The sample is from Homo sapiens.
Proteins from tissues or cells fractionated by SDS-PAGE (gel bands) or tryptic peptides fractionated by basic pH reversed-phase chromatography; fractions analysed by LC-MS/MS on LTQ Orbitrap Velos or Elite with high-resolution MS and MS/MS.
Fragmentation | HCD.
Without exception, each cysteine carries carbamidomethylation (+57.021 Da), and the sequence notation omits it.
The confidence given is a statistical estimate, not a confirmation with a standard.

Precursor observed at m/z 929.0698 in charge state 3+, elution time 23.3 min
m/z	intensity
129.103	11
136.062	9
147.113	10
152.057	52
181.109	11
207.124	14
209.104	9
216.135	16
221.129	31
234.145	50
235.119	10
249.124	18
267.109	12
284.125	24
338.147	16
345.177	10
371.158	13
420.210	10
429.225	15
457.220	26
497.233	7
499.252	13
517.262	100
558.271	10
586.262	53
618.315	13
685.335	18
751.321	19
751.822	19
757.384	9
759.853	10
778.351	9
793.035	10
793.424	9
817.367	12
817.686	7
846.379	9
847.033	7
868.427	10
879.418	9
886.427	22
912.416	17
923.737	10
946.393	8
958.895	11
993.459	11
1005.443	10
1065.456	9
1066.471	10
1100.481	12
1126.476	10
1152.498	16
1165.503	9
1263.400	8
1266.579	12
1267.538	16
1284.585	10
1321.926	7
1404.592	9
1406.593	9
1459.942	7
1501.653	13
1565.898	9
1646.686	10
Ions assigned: y1 +K at 147.113; y2 +S at 234.145; y4 +GE at 420.210; y5 +P at 517.262; y6 +T at 618.315; y7 +C at 778.351; y10 +GTE at 1065.456; y11 +S at 1152.498; y13 +HD at 1404.592; y14²⁺ +P at 751.321; y21²⁺ at 1100.481; b2 +TF at 249.124; b4 +AH at 457.220; b5 +E at 586.262; b6 +V at 685.335; b8 +GH at 879.418; b9 +N at 993.459; b9²⁺ at 497.233; b12 +FGS at 1284.585; b14²⁺ +PH at 759.853; b15²⁺ +D at 817.367; y1-H2O at 129.103; y2-H2O at 216.135; y3-H2O at 345.177; y5-H2O at 499.252; b12-H2O at 1266.579; b12-NH3 at 1267.538; b14-NH3 at 1501.653; b21-NH3²⁺ at 1126.476; a2 at 221.129; a4 at 429.225; a5 at 558.271; int AH-CO at 181.109; int PH-CO at 207.124; int AH at 209.104; int PH at 235.119; int HE at 267.109; int PGE at 284.125; int AHE at 338.147; int PGES at 371.158; y14²⁺ 13C at 751.822
Proposed peptide: TFAHEVGHNFGSPHDSGTECTPGESK (near certain, 99%)
Chemical formula: C117H169N35O43S; Calculated mass: 2784.1834 Da; Precursor mass error: +1.5 ppm; Share of listed intensity explained: 73%; Bonds covered: 17 of 25; Species: Homo sapiens